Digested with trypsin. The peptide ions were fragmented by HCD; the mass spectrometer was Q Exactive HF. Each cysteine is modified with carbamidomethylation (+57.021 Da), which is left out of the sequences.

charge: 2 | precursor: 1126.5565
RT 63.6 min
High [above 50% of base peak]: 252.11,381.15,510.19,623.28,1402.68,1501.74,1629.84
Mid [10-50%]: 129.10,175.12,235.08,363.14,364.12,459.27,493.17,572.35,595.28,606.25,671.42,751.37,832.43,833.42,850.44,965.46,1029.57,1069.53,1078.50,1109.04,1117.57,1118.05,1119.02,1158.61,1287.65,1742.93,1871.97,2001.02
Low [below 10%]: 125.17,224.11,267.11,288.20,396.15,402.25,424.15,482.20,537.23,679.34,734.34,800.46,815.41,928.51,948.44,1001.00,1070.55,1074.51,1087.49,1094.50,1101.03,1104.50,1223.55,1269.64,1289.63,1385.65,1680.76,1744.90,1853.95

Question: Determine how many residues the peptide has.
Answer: Length: 19 residues.

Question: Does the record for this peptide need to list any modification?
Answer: None to report.

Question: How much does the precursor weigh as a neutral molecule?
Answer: The calculation (m/z − 1.00728) × 2 returns 2251.098 Da.

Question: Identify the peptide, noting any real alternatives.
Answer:
  NHEELKVDEETQEVLGNLR [99%]

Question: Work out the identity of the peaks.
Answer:
mz,ion
175.12,y1
224.11,a2
235.08,b2-NH3
252.11,b2
267.11,int HE
288.20,y2
363.14,b3-H2O
364.12,b3-NH3
381.15,b3
396.15,int HEE
402.25,y3
459.27,y4
482.20,a4
493.17,b4-NH3
510.19,b4
572.35,y5
595.28,a5
606.25,b5-NH3
623.28,b5
671.42,y6
734.34,b6-NH3
751.37,b6
800.46,y7
832.43,b7-H2O
850.44,b7
928.51,y8
948.44,b8-NH3
965.46,b8
1001.00,y17^2
1029.57,y9
1069.53,y18^2
1094.50,b9
1118.05,precursor-NH3^2
1158.61,y10
1223.55,b10
1269.64,y11-H2O
1287.65,y11
1385.65,y12-NH3
1402.68,y12
1501.74,y13
1629.84,y14
1680.76,b14
1742.93,y15
1853.95,y16-H2O
1871.97,y16
2001.02,y17

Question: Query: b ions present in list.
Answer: b2, b3, b4, b5, b6, b7, b8, b9, b10 and b14.